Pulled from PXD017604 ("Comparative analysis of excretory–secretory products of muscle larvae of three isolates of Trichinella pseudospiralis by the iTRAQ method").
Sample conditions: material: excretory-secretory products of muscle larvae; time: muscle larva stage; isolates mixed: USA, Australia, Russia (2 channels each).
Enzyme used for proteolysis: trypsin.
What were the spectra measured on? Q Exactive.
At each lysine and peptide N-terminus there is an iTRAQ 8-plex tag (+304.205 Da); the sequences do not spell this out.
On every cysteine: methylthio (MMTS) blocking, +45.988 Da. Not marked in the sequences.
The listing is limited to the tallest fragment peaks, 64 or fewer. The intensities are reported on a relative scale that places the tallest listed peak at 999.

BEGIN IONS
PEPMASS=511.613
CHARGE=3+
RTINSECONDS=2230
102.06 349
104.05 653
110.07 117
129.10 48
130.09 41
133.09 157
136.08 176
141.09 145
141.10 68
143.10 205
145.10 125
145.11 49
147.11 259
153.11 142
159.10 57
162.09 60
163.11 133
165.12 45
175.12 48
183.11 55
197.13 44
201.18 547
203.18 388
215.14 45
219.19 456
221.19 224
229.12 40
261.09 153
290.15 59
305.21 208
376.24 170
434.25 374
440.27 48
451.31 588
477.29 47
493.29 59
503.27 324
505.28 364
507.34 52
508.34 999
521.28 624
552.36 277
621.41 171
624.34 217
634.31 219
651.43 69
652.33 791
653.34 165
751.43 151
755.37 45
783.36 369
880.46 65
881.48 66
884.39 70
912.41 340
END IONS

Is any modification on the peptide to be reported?
No modifications to list.

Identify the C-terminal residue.
K = lysine.

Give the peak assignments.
[(451.31, "y1"), (508.34, "y2"), (621.41, "y3"), (434.25, "b1"), (521.28, "b2"), (652.33, "b3"), (783.36, "b4"), (912.41, "b5"), (503.27, "b2-18"), (634.31, "b3-18"), (493.29, "a2"), (755.37, "a4"), (261.09, "internal ME"), (102.06, "Imm-E"), (104.05, "Imm-M"), (305.21, "intact tag")]

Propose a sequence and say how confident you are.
{"ESMMEIGK": "almost certain"}

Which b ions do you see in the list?
b1, b2, b3, b4 and b5.